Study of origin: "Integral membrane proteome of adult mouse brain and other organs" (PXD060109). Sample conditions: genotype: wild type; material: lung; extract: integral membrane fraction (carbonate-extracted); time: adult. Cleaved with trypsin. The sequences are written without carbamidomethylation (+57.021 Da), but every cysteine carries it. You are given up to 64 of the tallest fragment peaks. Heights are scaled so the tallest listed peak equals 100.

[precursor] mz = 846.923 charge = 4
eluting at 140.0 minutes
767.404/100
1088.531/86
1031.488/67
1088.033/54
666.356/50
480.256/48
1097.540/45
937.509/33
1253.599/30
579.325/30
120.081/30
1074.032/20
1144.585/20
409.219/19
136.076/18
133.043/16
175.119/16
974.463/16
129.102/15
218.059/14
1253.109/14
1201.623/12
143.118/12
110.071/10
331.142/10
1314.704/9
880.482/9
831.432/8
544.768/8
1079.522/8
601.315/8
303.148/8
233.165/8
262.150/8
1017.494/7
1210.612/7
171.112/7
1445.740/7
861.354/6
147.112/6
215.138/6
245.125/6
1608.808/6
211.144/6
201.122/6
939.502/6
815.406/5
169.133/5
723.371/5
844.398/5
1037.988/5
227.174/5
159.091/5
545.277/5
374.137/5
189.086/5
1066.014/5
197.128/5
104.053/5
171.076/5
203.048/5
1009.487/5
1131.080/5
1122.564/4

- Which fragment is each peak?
  - 175.119: y(1)
- 262.150: y(2)
- 409.219: y(3)
- 480.256: y(4)
- 579.325: y(5)
- 666.356: y(6)
- 767.404: y(7)
- 880.482: y(8)
- 937.509: y(9)
- 1097.540: y(10)
- 1210.612: y(11)
- 831.432: b(7)
- 1088.531: b(9)
- 544.768: b(9)^2+
- 1201.623: b(10)
- 601.315: b(10)^2+
- 1314.704: b(11)
- 1445.740: b(12)
- 723.371: b(12)^2+
- 1608.808: b(13)
- 974.463: b(16)^2+
- 1031.488: b(17)^2+
- 1088.033: b(18)^2+
- 1144.585: b(19)^2+
- 1253.109: b(21)^2+
- 245.125: y(2)-NH3
- 1079.522: y(10)-H2O
- 233.165: a(2)
- 143.118: internal GI-CO
- 171.076: internal TS-H2O
- 171.112: internal GI
- 189.086: internal TS
- 197.128: internal IT-H2O
- 215.138: internal IT
- 218.059: internal CG
- 227.174: internal LL
- 331.142: internal ICG
- 104.053: immonium M
- 110.071: immonium H
- 120.081: immonium F
- 133.043: immonium C(cam)
- 136.076: immonium Y

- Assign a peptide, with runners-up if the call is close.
  LFDLRADQELLMYSHDNIICGITSVAFSR, 99%

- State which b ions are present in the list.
  b7, b9, b10, b11, b12, b13, b16, b17, b18, b19 and b21.

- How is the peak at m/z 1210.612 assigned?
  Assignment for m/z 1210.612: y(11), i.e. the last 11 residues (ICGITSVAFSR), charge 1+.

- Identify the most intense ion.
  At m/z 767.404: y(7), corresponding to the last 7 residues (TSVAFSR), charge 1+.

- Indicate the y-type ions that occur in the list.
  y1, y2, y3, y4, y5, y6, y7, y8, y9, y10 and y11.